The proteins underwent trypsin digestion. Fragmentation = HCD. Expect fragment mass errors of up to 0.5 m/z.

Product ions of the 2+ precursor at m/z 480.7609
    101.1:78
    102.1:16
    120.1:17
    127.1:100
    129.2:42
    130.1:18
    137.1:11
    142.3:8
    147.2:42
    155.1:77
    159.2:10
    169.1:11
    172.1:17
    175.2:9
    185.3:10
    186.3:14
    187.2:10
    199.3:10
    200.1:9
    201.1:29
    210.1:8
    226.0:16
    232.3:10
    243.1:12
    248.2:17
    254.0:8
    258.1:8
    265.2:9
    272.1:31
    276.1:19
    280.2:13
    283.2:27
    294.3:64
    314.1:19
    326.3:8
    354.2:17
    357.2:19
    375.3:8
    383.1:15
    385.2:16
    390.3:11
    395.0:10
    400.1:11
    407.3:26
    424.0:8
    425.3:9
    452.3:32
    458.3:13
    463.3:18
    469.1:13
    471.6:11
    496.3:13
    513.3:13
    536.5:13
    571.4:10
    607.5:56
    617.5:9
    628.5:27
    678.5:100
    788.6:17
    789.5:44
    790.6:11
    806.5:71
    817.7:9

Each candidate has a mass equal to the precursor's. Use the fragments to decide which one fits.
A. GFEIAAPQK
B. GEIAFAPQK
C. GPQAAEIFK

GPQAAEIFK, choice C. Matched b and y fragment ions: 4 for A, 3 for B and 12 for C.

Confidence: firm
Assigned peaks:
- 120.1: F immonium
- 127.1: a2
- 129.2: y1-18
- 137.1: b2-18
- 147.2: y1
- 155.1: b2
- 265.2: b3-18
- 283.2: b3
- 294.3: y2
- 354.2: b4
- 390.3: y3-17
- 407.3: y3
- 425.3: b5
- 452.3: y8^2
- 536.5: y4
- 607.5: y5
- 678.5: y6
- 806.5: y7